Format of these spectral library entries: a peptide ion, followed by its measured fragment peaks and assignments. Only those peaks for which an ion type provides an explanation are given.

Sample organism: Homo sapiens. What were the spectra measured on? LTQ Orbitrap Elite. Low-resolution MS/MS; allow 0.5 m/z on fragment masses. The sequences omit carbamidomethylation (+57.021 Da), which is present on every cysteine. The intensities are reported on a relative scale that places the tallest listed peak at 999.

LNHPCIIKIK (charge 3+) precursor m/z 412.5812
228.31;105 (b2)
308.01;70 (y5++)
337.26;113 (a3 or y8+++)
388.39;103 (y3)
436.37;651 (y7++)
496.57;72 (y8-NH3++)
501.43;425 (y4)
504.93;999 (y8++)
562.01;586 (y9++)
614.76;76 (y5)
Confidence in the match: firm